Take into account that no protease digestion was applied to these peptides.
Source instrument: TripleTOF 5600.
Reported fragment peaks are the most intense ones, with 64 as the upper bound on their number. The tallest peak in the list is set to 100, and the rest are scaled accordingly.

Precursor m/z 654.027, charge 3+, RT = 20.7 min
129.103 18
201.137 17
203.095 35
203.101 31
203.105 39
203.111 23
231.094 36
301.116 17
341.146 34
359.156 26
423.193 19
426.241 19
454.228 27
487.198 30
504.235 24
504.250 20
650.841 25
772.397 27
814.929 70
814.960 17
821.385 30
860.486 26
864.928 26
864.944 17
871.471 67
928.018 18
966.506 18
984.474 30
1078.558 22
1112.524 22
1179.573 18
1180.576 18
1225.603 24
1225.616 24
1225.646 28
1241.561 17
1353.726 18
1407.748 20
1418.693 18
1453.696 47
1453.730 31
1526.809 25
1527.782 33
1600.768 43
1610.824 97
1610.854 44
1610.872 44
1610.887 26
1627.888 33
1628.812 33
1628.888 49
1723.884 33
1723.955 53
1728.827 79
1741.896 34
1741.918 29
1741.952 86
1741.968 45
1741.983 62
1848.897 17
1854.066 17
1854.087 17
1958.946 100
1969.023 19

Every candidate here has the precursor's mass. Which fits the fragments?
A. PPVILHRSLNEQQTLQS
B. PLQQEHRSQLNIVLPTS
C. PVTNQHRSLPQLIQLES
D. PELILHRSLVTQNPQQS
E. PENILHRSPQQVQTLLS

Option: E; peptide: PENILHRSPQQVQTLLS.

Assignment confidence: confident, 99%
Fragment ions:
- b14^2+, 814.929
- b15^2+, 871.471
- b15-18, 1723.955
- b14, 1628.888
- b14-18, 1610.854
- b3, 341.146
- b13, 1527.782
- b15, 1741.918
- b4, 454.228
- b7, 860.486
- b11^2+, 650.841
- a4, 426.241
- b16^2+, 928.018